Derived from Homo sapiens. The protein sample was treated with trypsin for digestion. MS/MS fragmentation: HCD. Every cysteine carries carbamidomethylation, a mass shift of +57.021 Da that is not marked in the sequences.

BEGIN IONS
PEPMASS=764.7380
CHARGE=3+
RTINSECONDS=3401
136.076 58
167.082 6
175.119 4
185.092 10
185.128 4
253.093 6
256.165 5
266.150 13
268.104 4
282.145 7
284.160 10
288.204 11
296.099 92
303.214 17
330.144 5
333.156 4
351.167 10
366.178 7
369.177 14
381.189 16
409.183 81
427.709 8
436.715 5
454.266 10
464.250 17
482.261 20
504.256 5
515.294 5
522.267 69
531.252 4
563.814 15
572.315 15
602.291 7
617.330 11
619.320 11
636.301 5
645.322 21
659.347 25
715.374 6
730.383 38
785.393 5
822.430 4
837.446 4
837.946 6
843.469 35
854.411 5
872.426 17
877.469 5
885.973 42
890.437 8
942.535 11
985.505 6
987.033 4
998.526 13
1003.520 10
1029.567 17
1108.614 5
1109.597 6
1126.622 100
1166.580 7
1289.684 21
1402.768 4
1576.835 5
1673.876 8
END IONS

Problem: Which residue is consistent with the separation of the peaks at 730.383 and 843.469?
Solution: Taking the difference yields 113.086, in agreement with leucine or isoleucine (L/I), residue mass 113.084.

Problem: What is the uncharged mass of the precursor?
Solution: The expression (m/z − 1.00728) × 3 evaluates to 2291.192 Da.

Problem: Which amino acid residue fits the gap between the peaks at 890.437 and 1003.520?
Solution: Here the gap is 113.083, a match for leucine or isoleucine (L/I) with its residue mass of 113.084.

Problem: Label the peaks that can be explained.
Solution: 136.076: imm Y; 167.082: int PS-18; 185.092: int PS; 185.128: int LA; 266.150: int PSV-18; 268.104: a2; 282.145: int PPS; 284.160: int PSV; 296.099: b2; 303.214: y2; 369.177: int PPSS; 381.189: a3; 409.183: b3; 436.715: b8-18^2; 482.261: int PPSSI; 504.256: b4-18; 515.294: y4; 522.267: b4; 563.814: y11^2; 572.315: y5; 619.320: b5; 645.322: int PPSSIY; 659.347: y6; 730.383: y7; 785.393: b7-18; 837.446: y16^2; 837.946: y16^2 iso1; 843.469: y8; 872.426: b8-18; 885.973: y17^2; 890.437: b8; 942.535: y9; 985.505: b9-18; 1003.520: b9; 1029.567: y10; 1108.614: y11-18; 1109.597: y11-17; 1126.622: y11; 1166.580: b10; 1289.684: y12; 1402.768: y13; 1576.835: y15; 1673.876: y16

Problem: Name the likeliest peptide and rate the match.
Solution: [+43.0058]-DHILPPSSIYPSVLASGPDRK [99%]

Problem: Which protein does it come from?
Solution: Diacylglycerol kinase alpha (DGKA, P23743), residues 326 to 346.

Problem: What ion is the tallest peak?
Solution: The annotation at m/z 1126.622 is y11, which stands for the last 11 residues (PSVLASGPDRK), charge 1+.